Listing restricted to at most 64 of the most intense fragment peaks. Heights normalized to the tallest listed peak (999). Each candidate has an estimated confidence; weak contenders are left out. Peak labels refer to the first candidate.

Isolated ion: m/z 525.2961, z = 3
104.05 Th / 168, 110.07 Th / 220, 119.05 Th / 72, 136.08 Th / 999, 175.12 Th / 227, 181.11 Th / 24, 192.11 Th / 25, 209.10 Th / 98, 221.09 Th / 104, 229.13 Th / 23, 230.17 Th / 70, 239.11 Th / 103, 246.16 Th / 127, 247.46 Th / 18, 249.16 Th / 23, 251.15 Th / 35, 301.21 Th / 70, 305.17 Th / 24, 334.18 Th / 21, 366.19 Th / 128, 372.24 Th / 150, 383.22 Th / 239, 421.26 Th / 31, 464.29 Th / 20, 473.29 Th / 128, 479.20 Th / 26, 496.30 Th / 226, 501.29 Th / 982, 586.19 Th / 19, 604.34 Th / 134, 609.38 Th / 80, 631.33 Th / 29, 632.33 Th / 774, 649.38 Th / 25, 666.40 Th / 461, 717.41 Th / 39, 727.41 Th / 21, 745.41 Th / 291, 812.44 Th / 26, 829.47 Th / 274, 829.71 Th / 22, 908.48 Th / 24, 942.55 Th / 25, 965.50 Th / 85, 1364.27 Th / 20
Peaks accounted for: immonium Y (136.08), b3 (501.29), b4 (632.33), y6 (666.40), b5 (745.41), y7 (829.47), y3 (383.22), y1 (175.12), y4 (496.30), immonium H (110.07), immonium M (104.05), b2 (372.24), a4 (604.34), y3-NH3 (366.19), a3 (473.29), y2 (246.16), internal-YG (221.09), internal-HA (209.10), b7 (965.50), y5 (609.38), b1 (301.21), cleaved tag (230.17), a5 (717.41), internal-IH (251.15), internal-GLIH (421.26), y7-NH3 (812.44), y3²⁺ (192.11), y8 (942.55), y6-NH3 (649.38), internal-HA-CO (181.11), b6 (908.48), y2-NH3 (229.13), b5-H2O (727.41), internal-LYG (334.18)
Call: [TMT6plex]-AAEMLYGLIHAR
Probability correct: 0.99
Lower-ranked matches: -
Precursor error: +1.0 ppm; Bonds covered: 11 of 11; Organism: Homo sapiens; Peptide ends: one end was not made by the enzyme

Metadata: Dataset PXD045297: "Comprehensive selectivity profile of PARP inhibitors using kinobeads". The sample derives from Homo sapiens. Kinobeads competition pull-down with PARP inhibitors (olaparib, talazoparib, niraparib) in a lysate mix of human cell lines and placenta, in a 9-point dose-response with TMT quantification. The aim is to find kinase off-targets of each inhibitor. Peptides were produced with trypsin as the protease.